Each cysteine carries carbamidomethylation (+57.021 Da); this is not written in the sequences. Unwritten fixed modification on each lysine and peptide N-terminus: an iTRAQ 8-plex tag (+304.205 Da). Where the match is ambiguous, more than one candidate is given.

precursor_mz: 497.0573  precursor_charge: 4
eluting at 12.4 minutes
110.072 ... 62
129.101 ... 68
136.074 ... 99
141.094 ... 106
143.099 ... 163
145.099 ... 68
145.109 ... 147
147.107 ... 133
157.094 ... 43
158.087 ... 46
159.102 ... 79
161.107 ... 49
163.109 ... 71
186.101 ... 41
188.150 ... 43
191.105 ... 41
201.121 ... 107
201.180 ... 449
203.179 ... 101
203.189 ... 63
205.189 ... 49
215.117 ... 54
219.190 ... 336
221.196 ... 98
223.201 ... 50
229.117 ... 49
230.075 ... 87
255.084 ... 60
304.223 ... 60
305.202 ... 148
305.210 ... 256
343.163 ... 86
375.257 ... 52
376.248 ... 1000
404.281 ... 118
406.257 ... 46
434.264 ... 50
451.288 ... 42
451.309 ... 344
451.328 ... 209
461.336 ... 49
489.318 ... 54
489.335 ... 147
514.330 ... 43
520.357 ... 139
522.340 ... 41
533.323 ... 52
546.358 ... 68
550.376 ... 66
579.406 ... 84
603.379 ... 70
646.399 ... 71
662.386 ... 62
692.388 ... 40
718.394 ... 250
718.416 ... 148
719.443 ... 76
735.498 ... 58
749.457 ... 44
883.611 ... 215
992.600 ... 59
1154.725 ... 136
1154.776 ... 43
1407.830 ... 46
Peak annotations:
y2	883.611
y4^2+	520.357
y5	1154.725
b1	376.248
b2	489.335
b3	546.358
b4	603.379
b5	718.394
a2	461.336
internal-GGD	230.075
intact tag	305.210
Call: AIGGDLDGVKK
Certainty: 0.99
Calculated monoisotopic mass: 1984.2085 Da
Bond coverage: 8 of 10
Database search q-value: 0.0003

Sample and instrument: organism=Arachis hypogaea. Sample conditions: run type: fraction series; material: shell; extract: high-pH reversed-phase peptide fraction; itraq channels: mixed treatment conditions. Protease: trypsin. Instrument of acquisition: TripleTOF 5600.